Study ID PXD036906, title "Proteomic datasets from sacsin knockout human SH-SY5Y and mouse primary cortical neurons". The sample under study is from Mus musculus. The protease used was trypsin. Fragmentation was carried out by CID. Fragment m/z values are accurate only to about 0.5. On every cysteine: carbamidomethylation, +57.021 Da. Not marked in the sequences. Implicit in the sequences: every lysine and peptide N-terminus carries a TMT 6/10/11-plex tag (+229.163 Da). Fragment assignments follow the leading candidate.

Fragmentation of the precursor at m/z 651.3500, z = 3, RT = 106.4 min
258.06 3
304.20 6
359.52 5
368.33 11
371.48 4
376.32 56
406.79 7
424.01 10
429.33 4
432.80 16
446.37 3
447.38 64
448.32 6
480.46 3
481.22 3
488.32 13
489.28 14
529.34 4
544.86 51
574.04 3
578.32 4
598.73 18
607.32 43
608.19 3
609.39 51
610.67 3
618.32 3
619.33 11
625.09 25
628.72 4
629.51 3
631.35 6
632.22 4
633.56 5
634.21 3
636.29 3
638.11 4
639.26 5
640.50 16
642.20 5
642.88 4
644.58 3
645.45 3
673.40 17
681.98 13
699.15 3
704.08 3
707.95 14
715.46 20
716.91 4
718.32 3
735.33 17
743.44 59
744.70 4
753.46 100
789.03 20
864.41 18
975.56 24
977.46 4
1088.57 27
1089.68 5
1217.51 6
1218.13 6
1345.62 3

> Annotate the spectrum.
376.32 -> y1 +K, 447.38 -> y2 +A, 607.32 -> y3 +C, 304.20 -> y3^2, 735.33 -> y4 +Q, 368.33 -> y4^2, 864.41 -> y5 +E, 432.80 -> y5^2, 977.46 -> y6 +I, 489.28 -> y6^2, 619.33 -> y8^2 +PY, 529.34 -> b3 +LAD, 715.46 -> b4 +W, 975.56 -> b6 +PY, 488.32 -> b6^2, 1088.57 -> b7 +I, 544.86 -> b7^2, 1217.51 -> b8 +E, 609.39 -> b8^2, 1345.62 -> b9 +Q, 673.40 -> b9^2, 753.46 -> b10^2 +C, 789.03 -> b11^2 +A, 429.33 -> y2-H2O, 448.32 -> y2+i, 608.19 -> y3+i, 1089.68 -> b7+i

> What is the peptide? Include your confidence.
LADWPYIEQCAK (confidence 99%)

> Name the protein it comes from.
tRNA-dihydrouridine(47) synthase [NAD(P)(+)]-like (Dus3l, Q91XI1), residues 463 to 474.

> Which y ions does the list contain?
y1, y2, y3, y4, y5, y6 and y8.